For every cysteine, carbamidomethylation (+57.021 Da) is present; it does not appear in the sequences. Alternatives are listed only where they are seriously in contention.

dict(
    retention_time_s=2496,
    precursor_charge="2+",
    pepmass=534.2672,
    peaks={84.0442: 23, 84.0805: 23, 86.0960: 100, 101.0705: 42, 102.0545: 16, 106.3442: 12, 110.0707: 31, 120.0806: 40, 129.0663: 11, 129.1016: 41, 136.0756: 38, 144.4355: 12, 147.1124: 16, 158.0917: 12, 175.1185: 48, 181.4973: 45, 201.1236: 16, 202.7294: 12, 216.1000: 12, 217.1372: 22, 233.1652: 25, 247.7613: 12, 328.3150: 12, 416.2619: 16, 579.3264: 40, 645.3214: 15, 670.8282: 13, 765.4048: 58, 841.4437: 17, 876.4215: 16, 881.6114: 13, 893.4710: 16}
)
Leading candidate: SSQWYLQR
Match probability: 0.99
Other contenders: nothing close
Calculated mass: 1066.5196 Da | Matched intensity: 49% | Cleavages seen: 5 of 7 | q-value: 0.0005 | Source protein: BCS1 family isoform 9, putative (TGME49_243490, S8F6Y6) | Protein's organism: Toxoplasma gondii | Neutral mass: 1066.520 Da | Order not shown by the fragments: L6-Q7
Marked peaks:
175.1185  y1
416.2619  y3
579.3264  y4
765.4048  y5
893.4710  y6
158.0917  y1-17
216.1000  internal-SQ
84.0442  imm(Q-17)
86.0960  imm(L/I)
101.0705  imm(Q)
136.0756  imm(Y)

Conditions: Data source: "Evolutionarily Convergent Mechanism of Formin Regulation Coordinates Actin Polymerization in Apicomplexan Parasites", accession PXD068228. The sample analysed here came from Toxoplasma gondii ME49. Sample details: strain: ME49; extract: in-gel tryptic digest. The proteins were cleaved with trypsin. Acquisition instrument: Orbitrap Eclipse.